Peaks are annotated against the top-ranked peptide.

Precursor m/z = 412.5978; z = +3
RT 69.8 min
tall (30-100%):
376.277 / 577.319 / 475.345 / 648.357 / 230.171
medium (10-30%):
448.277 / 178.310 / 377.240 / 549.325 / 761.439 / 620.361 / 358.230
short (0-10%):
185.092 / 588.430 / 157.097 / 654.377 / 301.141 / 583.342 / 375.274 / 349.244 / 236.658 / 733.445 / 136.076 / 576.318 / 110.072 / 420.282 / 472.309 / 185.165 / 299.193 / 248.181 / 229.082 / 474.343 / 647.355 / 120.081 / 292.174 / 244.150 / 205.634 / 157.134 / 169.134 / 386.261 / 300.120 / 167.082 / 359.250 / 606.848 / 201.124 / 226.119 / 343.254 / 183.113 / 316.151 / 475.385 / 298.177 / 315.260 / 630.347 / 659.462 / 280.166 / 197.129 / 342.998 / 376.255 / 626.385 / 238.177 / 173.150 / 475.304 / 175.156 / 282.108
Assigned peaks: 376.277 = y1; 475.345 = y2; 238.177 = y2^2; 588.430 = y3; 659.462 = y4; 377.240 = b1; 448.277 = b2; 577.319 = b3; 648.357 = b4; 761.439 = b5; 359.250 = y1-NH3; 630.347 = b4-H2O; 349.244 = a1; 420.282 = a2; 549.325 = a3; 620.361 = a4; 733.445 = a5; 120.081 = imm. F; 230.171 = cleaved tag
Sequences that fit: {"[TMT6plex]-FAEALVK[TMT6plex]": "95%"}
Modifications: a TMT 6/10/11-plex tag on the N-terminus and a TMT 6/10/11-plex tag on K7
Monoisotopic mass: 1234.7691 Da
Precursor error: +2.0 ppm
Backbone bonds with an ion: 6 of 6
Precursor neutral mass: 1234.772 Da
Order taken from the database: none

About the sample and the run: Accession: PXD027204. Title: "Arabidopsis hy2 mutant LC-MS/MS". Species: Arabidopsis thaliana. Recorded for this sample: strain: Col-4; material: seedlings; genotype: wild type; medium: half-strength Murashige and Skoog, 1% sucrose, agar; fraction: 5. enzyme=trypsin. Mass spectrometer: Orbitrap Fusion Lumos. Fragmentation method: HCD.